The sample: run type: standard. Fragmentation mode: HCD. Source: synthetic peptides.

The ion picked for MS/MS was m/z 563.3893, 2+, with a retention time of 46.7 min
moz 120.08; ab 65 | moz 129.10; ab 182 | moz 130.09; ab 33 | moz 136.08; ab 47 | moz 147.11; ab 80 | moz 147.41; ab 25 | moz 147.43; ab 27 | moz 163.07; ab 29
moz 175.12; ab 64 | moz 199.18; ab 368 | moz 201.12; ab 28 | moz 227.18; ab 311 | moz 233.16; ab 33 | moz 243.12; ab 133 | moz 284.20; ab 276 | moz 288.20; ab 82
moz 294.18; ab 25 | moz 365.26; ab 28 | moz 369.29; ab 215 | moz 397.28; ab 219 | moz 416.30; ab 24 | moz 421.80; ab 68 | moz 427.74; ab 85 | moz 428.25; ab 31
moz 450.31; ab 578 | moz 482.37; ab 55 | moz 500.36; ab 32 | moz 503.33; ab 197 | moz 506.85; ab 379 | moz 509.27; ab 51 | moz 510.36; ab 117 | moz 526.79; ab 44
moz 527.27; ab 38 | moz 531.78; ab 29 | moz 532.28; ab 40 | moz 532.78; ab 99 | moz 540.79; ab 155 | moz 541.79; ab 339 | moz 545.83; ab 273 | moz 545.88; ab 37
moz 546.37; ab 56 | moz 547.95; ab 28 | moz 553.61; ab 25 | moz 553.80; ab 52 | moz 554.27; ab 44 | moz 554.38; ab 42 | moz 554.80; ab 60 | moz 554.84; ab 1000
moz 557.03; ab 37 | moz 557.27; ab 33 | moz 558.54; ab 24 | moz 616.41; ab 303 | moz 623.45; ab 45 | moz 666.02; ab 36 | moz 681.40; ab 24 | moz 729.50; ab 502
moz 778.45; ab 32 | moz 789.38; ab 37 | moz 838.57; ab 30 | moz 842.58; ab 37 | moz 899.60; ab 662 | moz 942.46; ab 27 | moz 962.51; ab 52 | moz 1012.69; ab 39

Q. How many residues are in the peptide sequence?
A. Number of residues: 10.

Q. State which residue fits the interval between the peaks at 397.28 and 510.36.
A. The residue matching the gap of 113.08 is leucine or isoleucine (L/I), residue mass 113.08.

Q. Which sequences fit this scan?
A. ILGILLSKLR
Estimated confidence: 99%

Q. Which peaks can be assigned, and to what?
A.
ion	m/z
y1	175.12
y2	288.20
y3	416.30
y4	503.33
y5	616.41
y6	729.50
y6++	365.26
y7	842.58
y7++	421.80
y8	899.60
y8++	450.31
y9	1012.69
y9++	506.85
b2	227.18
b3	284.20
b4	397.28
b5	510.36
b6	623.45
b8	838.57
a2	199.18
a4	369.29
a5	482.37
precursor-H2O++	554.38
internal-LS	201.12

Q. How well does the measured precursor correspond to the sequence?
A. m/z (calc) = 563.3895; error = -0.4 ppm.

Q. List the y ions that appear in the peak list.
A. y1, y2, y3, y4, y5, y6, y7, y8 and y9.